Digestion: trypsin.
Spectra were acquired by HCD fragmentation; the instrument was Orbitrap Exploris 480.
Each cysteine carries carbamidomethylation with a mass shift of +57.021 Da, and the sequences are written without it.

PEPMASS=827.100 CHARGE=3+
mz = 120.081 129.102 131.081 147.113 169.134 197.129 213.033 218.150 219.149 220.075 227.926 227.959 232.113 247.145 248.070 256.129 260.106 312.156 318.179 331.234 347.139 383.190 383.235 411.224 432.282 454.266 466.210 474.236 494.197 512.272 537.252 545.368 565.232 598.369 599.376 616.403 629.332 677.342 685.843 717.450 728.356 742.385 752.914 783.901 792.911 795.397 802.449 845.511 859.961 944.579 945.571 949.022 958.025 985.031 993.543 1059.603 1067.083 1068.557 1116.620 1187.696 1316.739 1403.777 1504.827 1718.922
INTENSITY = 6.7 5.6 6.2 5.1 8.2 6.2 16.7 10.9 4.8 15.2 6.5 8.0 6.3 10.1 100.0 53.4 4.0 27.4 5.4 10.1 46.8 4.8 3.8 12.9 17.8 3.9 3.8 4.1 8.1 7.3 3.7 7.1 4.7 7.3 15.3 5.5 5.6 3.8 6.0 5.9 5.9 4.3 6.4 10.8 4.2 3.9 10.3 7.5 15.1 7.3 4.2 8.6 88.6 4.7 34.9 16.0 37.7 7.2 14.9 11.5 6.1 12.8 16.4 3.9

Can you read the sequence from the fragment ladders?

The precursor ion (m/z 827.100, charge 3+) has a neutral mass of 2478.278 Da.

y ions in order from the C-terminus, measured from water plus a proton (19.018):
y1 147.113: +128.095 = K
y2 218.150: +71.037 = A
y3 331.234: +113.084 = L/I
y4 432.282: +101.048 = T
y5 545.368: +113.086 = L/I
y6 616.403: +71.035 = A
y7 717.450: +101.047 = T
y8 845.511: +128.061 = Q
y9 944.579: +99.068 = V
y10 1059.603: +115.024 = D
y11 1187.696: +128.093 = K
y12 1316.739: +129.043 = E
y13 1403.777: +87.038 = S
y14 1504.827: +101.050 = T
y16 1718.922: +214.095 = a mass that would fit D + V
Going from the last y ion to the whole peptide (MH+): 760.36 = a gap (residues unknown)

Take a proton (1.007) as the start and read the b series from the N-terminus:
b2 248.070: +247.063 = a mass that would fit C(+57.02) + S
b3 347.139: +99.069 = V

From b 347.139, y 1718.922 and the neutral mass: 414.23 = a gap (residues unknown)

Putting the steps together: {247.063}V{414.23}{214.095}TSEKDVQTALTLAK. This is not a full sequence. L is written for L/I.

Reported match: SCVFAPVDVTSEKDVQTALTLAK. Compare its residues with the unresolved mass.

Gap 247.063 -> SC[Carbamidomethyl] (247.063)
Gap 414.23 -> FAPV (414.227)
Gap 214.095 -> DV (214.095)
Whole peptide: calculated 2478.268 Da, measured 2478.278.

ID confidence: confident, 99%
Fragment assignments: 147.11 = y(1) | 218.15 = y(2) | 331.23 = y(3) | 432.28 = y(4) | 545.37 = y(5) | 616.40 = y(6) | 717.45 = y(7) | 845.51 = y(8) | 944.58 = y(9) | 1059.60 = y(10) | 1187.70 = y(11) | 1316.74 = y(12) | 1403.78 = y(13) | 1504.83 = y(14) | 752.91 = y(14)^2 | 802.45 = y(15)^2 | 1718.92 = y(16) | 859.96 = y(16)^2 | 958.03 = y(18)^2 | 993.54 = y(19)^2 | 1067.08 = y(20)^2 | 1116.62 = y(21)^2 | 248.07 = b(2) | 347.14 = b(3) | 129.10 = y(1)-H2O | 599.38 = y(6)-NH3 | 949.02 = y(18)-H2O^2 | 985.03 = y(19)-NH3^2 | 220.08 = a(2) | 169.13 = internal-PV-CO | 197.13 = internal-PV | 219.15 = internal-VF-CO | 232.11 = internal-CV-CO | 247.15 = internal-VF | 260.11 = internal-CV | 312.16 = internal-PVD | 318.18 = internal-VFA | 411.22 = internal-PVDV | 512.27 = internal-PVDVT | 120.08 = immonium F